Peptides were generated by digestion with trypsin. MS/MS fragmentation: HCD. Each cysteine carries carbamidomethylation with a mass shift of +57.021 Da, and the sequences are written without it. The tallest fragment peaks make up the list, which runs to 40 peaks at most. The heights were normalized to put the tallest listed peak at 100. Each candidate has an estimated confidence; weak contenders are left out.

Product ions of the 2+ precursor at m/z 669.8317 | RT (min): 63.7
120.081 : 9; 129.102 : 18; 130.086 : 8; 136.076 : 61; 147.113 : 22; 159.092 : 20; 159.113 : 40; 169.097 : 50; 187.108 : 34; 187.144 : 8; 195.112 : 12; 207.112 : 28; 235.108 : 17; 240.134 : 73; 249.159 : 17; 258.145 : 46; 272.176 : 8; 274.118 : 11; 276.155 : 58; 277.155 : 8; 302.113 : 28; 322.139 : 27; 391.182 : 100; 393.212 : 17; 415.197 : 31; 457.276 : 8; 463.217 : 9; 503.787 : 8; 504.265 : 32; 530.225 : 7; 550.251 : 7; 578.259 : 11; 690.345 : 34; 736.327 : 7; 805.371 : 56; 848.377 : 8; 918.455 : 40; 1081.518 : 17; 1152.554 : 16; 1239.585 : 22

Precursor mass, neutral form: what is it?
In daltons, 1337.649, from (m/z − 1.00728) × 2.

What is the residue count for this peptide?
Length: 11 residues.

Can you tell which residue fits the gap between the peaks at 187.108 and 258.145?
The interval measures 71.037 and matches alanine (A), residue mass 71.037.

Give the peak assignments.
147.113 = y1, 276.155 = y2, 391.182 = y3, 504.265 = y4, 690.345 = y5, 805.371 = y6, 918.455 = y7, 1081.518 = y8, 1152.554 = y9, 1239.585 = y10, 187.108 = b2, 258.145 = b3, 129.102 = y1-H2O, 130.086 = y1-NH3, 169.097 = b2-H2O, 240.134 = b3-H2O, 159.113 = a2, 207.112 = internal AY-CO, 235.108 = internal AY, 249.159 = internal YI-CO, 274.118 = internal DW-CO, 277.155 = internal YI, 302.113 = internal DW, 322.139 = internal SAY, 415.197 = internal IDW, 463.217 = internal AYID, 530.225 = internal DWIN[Deamidated], 578.259 = internal YIDW, 136.076 = imm(Y), 159.092 = imm(W)

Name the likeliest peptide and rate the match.
VSAYIDWIN[Deamidated]EK
Estimated probability: 99%

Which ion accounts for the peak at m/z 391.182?
The ion y3 accounts for m/z 391.182: the last 3 residues (NEK), charge 1+.

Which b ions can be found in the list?
b2 and b3.